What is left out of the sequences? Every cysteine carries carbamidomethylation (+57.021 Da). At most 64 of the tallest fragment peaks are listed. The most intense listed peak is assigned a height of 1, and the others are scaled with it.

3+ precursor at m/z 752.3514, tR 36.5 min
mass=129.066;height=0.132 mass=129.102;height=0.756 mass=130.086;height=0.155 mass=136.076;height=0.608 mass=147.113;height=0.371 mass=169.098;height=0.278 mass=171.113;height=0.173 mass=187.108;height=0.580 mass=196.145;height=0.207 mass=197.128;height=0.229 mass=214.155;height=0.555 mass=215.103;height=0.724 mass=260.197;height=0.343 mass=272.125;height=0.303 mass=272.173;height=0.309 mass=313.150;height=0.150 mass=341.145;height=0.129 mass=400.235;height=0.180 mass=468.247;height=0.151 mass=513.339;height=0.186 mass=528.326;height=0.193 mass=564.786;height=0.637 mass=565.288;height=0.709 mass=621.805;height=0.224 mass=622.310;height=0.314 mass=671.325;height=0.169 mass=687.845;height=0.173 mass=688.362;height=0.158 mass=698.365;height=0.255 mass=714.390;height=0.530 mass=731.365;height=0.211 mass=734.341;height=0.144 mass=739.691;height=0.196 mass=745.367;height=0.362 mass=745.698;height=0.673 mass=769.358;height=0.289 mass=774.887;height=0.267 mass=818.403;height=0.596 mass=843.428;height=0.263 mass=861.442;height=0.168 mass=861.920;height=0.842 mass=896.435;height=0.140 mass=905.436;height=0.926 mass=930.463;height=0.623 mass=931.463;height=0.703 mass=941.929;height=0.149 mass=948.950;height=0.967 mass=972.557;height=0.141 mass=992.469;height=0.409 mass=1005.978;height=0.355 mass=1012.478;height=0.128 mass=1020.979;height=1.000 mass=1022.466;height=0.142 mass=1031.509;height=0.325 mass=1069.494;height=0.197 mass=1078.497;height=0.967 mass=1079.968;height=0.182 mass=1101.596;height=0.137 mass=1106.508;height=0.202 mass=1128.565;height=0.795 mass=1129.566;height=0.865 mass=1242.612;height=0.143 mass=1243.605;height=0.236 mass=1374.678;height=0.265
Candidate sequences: {"VDGSSSSSSSSWEQ(deam)SRSPGVLK": 0.95}
Modified residues: deamidation on Q14
Mass error: -1.1 ppm
Matched intensity: 43%
Cleavages seen: 14 of 21
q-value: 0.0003
Precursor neutral mass: 2254.032 Da
Ion assignments: y1+ at 147.113; y2+ at 260.197; y5+ at 513.339; y9+ at 972.557; y10+ at 1101.596; y13++ at 731.365; y14++ at 774.887; y15++ at 818.403; y16++ at 861.920; y17++ at 905.436; y18++ at 948.950; y19++ at 992.469; y20++ at 1020.979; y21++ at 1078.497; b2+ at 215.103; b3+ at 272.125; y1-H2O+ at 129.102; y1-NH3+ at 130.086; y17-H2O++ at 896.435; y21-H2O++ at 1069.494; b4-H2O+ at 341.145; a2+ at 187.108

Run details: Sample organism: Dicentrarchus labrax. Conditions of this sample: material: blood serum. Protease used: trypsin. Spectra from Orbitrap Exploris 480.